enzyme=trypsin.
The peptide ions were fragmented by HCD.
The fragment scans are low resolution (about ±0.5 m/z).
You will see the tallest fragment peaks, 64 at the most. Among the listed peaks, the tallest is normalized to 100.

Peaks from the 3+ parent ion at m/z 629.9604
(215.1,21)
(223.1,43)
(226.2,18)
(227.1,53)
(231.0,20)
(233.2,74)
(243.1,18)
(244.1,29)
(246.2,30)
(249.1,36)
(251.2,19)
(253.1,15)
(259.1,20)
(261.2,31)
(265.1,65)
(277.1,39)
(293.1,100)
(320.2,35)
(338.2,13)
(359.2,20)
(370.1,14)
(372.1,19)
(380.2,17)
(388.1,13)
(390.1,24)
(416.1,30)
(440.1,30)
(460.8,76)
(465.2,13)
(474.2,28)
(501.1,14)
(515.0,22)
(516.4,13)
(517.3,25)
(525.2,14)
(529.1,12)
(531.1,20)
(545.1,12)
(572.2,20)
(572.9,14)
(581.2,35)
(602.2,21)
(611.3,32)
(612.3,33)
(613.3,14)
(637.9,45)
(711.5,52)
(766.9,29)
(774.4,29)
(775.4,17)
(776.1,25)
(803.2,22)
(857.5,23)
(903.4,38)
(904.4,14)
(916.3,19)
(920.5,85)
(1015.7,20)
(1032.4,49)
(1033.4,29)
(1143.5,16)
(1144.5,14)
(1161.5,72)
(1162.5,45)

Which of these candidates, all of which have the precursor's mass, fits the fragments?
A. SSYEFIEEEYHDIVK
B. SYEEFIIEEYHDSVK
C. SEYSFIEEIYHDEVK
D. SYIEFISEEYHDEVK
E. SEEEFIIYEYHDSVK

Candidate A, SSYEFIEEEYHDIVK.

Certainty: high
Annotation: 246.2: y2; 338.2: b3; 359.2: y3; 388.1: y9+++ or y6++; 474.2: y4; 572.2: y13+++ or y9-H2O++; 581.2: y9++; 611.3: y5; 637.9: y10++; 711.5: y11++; 766.9: y12-H2O++; 774.4: y6; 775.4: y6 isotope; 776.1: y12++; 857.5: y13++; 903.4: y7; 904.4: y7 isotope; 1032.4: y8; 1033.4: y8 isotope; 1143.5: y9-H2O; 1144.5: y9-H2O isotope; 1161.5: y9; 1162.5: y9 isotope